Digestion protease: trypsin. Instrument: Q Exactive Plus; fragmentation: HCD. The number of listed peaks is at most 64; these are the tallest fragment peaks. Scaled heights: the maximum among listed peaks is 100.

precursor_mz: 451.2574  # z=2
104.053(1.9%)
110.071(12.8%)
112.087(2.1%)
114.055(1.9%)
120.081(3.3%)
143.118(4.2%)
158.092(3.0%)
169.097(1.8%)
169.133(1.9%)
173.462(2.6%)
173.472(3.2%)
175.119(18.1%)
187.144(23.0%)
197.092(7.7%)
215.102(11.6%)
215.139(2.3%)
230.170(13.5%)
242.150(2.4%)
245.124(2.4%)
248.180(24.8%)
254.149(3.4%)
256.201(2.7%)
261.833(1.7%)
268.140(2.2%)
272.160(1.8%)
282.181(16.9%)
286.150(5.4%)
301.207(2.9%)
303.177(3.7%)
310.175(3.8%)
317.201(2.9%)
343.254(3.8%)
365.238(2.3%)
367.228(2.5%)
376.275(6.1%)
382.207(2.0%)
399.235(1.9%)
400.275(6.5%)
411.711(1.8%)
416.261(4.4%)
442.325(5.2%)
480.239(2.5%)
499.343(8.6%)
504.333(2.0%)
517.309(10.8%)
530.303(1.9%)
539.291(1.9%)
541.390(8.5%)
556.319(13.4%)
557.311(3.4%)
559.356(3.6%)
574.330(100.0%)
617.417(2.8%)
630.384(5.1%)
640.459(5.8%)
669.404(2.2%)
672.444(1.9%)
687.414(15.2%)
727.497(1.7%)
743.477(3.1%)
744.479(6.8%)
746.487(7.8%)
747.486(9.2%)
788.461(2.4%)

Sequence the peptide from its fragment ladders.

In neutral form, the 2+ precursor at m/z 451.2574 has a mass of 900.500 Da.

y ladder from the C-terminus, baseline water + proton = 19.018:
y1 175.119: +156.101 = R
y2 303.177: +128.058 = Q
y3 416.261: +113.084 = L/I
y4 517.309: +101.048 = T
y5 574.330: +57.021 = G
y6 687.414: +113.084 = L/I
y7 788.461: +101.047 = T
The whole peptide (MH+) lies 113.05 above the last y ion, matching A with the terminal +42.01

b series from the N-terminal end, starting value H+ (1.007):
b1 114.055: +113.048 = A with the terminal +42.01
b2 215.102: +101.047 = T

Peptide: (ac)-ATIGTLQR | calculated mass: 900.503 Da. Caveat: nothing in these steps tells L from I.

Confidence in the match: 99%
What each peak is:
574.330 → y5
187.144 → internal TI-CO
175.119 → y1
687.414 → y6
556.319 → y5-H2O
215.102 → b2
517.309 → y4
197.092 → b2-H2O
286.150 → y2-NH3
416.261 → y3
310.175 → b3-H2O
303.177 → y2
254.149 → internal TIG-H2O
158.092 → y1-NH3
788.461 → y7
242.150 → internal LQ
215.139 → internal TI
669.404 → y6-H2O
112.087 → imm R-NH3
399.235 → y3-NH3
114.055 → b1
272.160 → internal TIG